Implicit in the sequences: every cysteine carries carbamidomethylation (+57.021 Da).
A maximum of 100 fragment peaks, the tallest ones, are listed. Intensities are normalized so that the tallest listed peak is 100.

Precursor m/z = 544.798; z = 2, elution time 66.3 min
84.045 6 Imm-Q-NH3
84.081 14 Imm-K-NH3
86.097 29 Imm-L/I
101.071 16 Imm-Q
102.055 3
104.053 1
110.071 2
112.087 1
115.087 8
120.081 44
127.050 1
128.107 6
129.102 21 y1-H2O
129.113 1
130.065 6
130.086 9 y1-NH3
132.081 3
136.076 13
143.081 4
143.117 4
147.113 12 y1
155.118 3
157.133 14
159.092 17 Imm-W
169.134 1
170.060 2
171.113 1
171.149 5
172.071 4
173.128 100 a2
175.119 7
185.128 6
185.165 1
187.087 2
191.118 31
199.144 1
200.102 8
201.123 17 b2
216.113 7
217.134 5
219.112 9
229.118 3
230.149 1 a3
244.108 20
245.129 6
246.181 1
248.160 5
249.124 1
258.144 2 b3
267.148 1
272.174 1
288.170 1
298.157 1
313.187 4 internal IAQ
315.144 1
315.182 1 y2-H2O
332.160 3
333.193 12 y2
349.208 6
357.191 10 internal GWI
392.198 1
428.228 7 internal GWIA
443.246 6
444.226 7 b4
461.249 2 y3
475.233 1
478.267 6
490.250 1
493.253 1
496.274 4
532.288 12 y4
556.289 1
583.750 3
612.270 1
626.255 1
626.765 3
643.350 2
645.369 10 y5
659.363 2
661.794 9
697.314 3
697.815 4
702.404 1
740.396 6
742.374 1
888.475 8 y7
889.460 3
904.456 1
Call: TVGWIAQWK
Estimated probability: 99%
Calculated monoisotopic mass: 1087.5815 Da
Explained intensity: 49%

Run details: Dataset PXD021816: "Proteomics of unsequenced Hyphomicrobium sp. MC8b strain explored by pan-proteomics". The biological material was derived from Hyphomicrobium sp. MC8b. Peptides were produced with trypsin as the protease. Source instrument: Q Exactive HF.